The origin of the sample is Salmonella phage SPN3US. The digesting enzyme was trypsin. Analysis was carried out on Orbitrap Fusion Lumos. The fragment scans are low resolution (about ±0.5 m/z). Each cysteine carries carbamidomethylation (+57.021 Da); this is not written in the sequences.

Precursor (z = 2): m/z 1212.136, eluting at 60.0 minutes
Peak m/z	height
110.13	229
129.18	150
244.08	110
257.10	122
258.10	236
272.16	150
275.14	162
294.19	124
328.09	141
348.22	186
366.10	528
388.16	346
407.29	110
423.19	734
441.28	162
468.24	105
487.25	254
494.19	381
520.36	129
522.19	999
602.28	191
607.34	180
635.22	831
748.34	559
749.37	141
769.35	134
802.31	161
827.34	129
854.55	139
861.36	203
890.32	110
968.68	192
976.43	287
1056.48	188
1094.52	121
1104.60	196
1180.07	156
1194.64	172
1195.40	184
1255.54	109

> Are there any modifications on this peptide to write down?
Reportable modification: yes; oxidation on M14.

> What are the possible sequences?
DIHGVLLLDKPQGM[Oxidation]SSNDVLQK - 0.99

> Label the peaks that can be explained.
{"110.13": "imm. H", "257.10": "y2-18", "258.10": "y2-17", "275.14": "y2", "348.22": "b3-18", "366.10": "b3", "388.16": "y3", "423.19": "b4", "487.25": "y4", "494.19": "a5", "522.19": "b5", "602.28": "y5", "607.34": "a6", "635.22": "b6", "748.34": "b7", "749.37": "b7+i", "854.55": "b16^2", "861.36": "b8", "890.32": "y8", "976.43": "b9", "1094.52": "y10", "1104.60": "b10"}

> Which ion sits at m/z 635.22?
m/z 635.22: b6, the first 6 residues (DIHGVL), charge 1+.